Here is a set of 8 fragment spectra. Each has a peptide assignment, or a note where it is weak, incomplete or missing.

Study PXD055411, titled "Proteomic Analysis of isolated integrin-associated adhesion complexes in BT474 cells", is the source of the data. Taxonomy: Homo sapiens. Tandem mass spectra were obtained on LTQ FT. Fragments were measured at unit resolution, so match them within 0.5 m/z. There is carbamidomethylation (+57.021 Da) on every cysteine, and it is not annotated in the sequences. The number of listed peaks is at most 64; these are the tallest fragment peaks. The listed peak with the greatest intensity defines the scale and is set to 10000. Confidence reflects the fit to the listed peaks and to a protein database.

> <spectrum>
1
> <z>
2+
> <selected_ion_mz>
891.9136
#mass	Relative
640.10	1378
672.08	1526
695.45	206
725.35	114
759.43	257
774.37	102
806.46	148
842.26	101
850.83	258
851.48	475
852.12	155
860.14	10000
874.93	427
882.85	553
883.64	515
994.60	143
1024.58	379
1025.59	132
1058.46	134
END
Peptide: unknown

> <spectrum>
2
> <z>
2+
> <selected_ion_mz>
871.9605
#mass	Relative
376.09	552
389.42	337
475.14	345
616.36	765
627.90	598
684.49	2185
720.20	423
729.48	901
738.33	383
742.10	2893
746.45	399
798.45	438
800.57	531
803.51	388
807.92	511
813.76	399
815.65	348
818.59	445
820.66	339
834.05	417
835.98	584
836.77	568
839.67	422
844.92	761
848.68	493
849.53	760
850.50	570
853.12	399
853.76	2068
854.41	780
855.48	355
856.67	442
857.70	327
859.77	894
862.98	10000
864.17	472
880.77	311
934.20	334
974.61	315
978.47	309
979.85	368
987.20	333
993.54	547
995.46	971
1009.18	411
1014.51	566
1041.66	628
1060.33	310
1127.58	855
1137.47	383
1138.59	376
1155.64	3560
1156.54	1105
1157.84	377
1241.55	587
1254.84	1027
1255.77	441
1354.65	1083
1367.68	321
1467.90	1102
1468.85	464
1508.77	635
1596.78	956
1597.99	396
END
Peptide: LFDLVCEHLNLLEK - secure
Matched intensity: 61%
Fragment assignments: 376.09 b3, 616.36 y5, 627.90 y10++, 684.49 y11++, 729.48 y6, 742.10 y12++, 849.53 y7-NH3, 862.98 precursor-H2O++, 978.47 y8-NH3, 995.46 y8, 1014.51 b8, 1127.58 b9, 1155.64 y9, 1156.54 y9 13C, 1241.55 b10, 1254.84 y10, 1255.77 y10 13C, 1354.65 b11, 1367.68 y11, 1467.90 b12, 1468.85 b12 13C, 1596.78 b13

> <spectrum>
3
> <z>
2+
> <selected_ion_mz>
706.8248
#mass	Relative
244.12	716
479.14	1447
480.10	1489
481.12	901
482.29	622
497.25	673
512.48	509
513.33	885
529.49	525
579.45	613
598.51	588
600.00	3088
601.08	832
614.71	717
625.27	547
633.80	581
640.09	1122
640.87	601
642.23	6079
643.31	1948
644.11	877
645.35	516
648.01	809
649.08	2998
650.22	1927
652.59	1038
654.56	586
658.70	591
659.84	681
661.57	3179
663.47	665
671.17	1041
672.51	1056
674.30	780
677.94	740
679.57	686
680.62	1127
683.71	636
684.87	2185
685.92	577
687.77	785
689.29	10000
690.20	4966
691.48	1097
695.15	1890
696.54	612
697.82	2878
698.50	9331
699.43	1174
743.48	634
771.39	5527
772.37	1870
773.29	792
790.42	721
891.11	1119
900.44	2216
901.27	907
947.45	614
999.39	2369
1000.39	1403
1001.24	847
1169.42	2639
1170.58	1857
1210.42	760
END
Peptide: SRGIVEECCFR - secure
Matched intensity: 30%
Fragment assignments: 244.12 b2, 513.33 b5, 642.23 y4, 643.31 y4 13C, 663.47 y10++, 697.82 precursor-H2O++, 743.48 a7, 771.39 y5 or b7, 900.44 y6, 901.27 y6 13C, 999.39 y7, 1000.39 y7 13C, 1169.42 y9, 1170.58 y9 13C, 1210.42 a10

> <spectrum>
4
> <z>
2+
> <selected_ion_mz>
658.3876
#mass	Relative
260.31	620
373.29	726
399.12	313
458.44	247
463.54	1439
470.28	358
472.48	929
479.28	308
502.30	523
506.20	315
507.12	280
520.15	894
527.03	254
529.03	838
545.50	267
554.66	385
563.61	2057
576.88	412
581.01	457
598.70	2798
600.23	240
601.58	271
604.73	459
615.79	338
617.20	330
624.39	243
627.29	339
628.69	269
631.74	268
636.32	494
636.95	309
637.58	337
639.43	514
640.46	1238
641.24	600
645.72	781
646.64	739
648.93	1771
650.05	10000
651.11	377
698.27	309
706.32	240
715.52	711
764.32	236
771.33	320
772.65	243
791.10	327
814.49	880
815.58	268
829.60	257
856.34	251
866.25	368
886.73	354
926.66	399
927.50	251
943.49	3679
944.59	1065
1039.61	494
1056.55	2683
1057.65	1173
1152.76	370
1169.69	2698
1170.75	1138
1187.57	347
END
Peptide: CK[Oxidation]IP[Oxidation]ALDLLIK - favoured
Fragment assignments: 260.31 y2, 373.29 y3, 472.48 b8++, 529.03 b9++, 698.27 b6-NH3, 715.52 b6, 943.49 b8, 944.59 b8 13C, 1039.61 b9-NH3, 1056.55 b9, 1057.65 b9 13C, 1169.69 b10, 1170.75 b10 13C

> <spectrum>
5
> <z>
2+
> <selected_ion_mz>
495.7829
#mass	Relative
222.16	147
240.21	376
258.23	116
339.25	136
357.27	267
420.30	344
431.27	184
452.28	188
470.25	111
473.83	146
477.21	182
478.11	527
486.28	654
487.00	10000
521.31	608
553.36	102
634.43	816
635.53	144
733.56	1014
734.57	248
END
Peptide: no peptide assigned

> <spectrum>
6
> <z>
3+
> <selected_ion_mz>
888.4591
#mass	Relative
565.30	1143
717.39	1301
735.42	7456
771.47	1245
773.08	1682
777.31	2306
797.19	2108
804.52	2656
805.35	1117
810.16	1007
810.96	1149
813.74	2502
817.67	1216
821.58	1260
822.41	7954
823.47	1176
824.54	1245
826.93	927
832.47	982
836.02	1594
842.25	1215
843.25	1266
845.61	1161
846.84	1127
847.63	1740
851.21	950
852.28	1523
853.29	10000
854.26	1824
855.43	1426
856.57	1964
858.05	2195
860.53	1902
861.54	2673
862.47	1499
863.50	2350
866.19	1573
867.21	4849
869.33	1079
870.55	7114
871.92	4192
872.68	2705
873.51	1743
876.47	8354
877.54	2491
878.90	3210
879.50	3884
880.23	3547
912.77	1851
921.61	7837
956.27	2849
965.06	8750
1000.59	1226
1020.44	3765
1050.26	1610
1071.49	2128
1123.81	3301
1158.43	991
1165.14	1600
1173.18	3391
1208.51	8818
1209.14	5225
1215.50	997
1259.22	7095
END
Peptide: not identified

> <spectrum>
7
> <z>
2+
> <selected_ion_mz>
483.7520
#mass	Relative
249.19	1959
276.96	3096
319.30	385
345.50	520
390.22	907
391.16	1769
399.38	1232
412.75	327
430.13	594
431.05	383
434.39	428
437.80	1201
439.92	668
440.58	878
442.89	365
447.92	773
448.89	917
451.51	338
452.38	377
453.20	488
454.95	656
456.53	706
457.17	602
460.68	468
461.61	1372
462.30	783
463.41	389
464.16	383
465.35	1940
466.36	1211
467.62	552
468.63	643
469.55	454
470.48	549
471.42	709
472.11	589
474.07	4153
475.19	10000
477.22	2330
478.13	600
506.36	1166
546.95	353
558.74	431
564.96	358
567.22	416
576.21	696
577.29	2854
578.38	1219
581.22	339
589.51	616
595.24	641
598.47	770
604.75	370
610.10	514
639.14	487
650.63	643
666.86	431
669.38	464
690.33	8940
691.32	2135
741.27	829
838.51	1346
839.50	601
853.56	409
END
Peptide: LYLADPM[Oxidation]K - favoured; or LYLADP[Oxidation]MK - outside chance
Fragment assignments (best match): 249.19 a2, 276.96 b2, 390.22 b3, 391.16 y3, 475.19 precursor-H2O++, 506.36 y4, 576.21 b5, 577.29 y5, 578.38 y5 13C, 690.33 y6, 691.32 y6 13C

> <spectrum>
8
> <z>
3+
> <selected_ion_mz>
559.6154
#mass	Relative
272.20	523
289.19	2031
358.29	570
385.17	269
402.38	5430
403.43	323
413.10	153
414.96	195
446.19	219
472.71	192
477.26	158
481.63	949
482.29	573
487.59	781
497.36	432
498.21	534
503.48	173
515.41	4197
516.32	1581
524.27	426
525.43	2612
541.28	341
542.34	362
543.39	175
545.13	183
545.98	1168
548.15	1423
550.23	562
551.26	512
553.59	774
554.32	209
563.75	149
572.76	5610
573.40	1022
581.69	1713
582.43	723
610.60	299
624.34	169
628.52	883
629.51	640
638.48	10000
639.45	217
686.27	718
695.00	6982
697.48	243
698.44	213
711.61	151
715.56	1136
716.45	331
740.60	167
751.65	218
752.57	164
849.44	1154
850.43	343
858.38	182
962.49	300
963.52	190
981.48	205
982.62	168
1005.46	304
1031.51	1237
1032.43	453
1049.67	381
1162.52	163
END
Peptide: no peptide assigned